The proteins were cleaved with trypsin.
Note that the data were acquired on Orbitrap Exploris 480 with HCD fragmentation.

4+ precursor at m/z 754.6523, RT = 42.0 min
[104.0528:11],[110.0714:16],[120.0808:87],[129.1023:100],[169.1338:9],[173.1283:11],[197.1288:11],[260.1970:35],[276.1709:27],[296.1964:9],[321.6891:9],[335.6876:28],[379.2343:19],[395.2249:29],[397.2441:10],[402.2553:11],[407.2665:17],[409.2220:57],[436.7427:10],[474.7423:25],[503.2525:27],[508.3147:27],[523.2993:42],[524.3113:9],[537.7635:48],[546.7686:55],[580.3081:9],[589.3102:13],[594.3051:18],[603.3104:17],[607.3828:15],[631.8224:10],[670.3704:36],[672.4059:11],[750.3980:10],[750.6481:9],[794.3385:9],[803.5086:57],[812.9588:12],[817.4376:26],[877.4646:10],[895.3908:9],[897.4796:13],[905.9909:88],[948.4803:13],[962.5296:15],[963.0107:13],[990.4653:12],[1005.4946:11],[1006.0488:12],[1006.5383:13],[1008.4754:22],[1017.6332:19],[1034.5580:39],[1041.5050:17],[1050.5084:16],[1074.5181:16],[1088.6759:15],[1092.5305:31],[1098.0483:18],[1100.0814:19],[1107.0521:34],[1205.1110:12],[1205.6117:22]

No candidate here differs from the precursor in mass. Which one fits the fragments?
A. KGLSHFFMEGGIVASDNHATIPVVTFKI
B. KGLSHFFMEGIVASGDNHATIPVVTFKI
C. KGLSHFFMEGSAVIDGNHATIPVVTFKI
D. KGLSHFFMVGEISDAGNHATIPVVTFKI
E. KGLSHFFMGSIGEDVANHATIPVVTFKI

Which one? E, KGLSHFFMGSIGEDVANHATIPVVTFKI. b and y ions with a match: 21 for A, 21 for B, 22 for C, 21 for D and 31 for E.

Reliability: near certain
Annotation:
m/z 260.1970: y(2)
m/z 407.2665: y(3)
m/z 508.3147: y(4)
m/z 607.3828: y(5)
m/z 803.5086: y(7)
m/z 402.2553: y(7)^2
m/z 1017.6332: y(9)
m/z 1088.6759: y(10)
m/z 812.9588: y(15)^2
m/z 905.9909: y(17)^2
m/z 962.5296: y(18)^2
m/z 1006.0488: y(19)^2
m/z 1034.5580: y(20)^2
m/z 1100.0814: y(21)^2
m/z 523.2993: b(5)
m/z 670.3704: b(6)
m/z 335.6876: b(6)^2
m/z 817.4376: b(7)
m/z 409.2220: b(7)^2
m/z 948.4803: b(8)
m/z 474.7423: b(8)^2
m/z 1005.4946: b(9)
m/z 503.2525: b(9)^2
m/z 1092.5305: b(10)
m/z 546.7686: b(10)^2
m/z 1205.6117: b(11)
m/z 603.3104: b(11)^2
m/z 631.8224: b(12)^2
m/z 1050.5084: b(20)^2
m/z 1107.0521: b(21)^2
m/z 1205.1110: b(23)^2
m/z 897.4796: y(17)-NH3^2
m/z 1074.5181: b(10)-H2O
m/z 537.7635: b(10)-H2O^2
m/z 594.3051: b(11)-H2O^2
m/z 1041.5050: b(20)-H2O^2
m/z 1098.0483: b(21)-H2O^2
m/z 750.3980: prec-NH3^4
m/z 169.1338: internal PV-CO
m/z 197.1288: internal PV
m/z 276.1709: internal FK
m/z 296.1964: internal PVV
m/z 397.2441: internal PVVT
m/z 672.4059: internal PVVTFK
m/z 104.0528: imm M
m/z 110.0714: imm H
m/z 120.0808: imm F
m/z 750.6481: prec-NH3^4 13C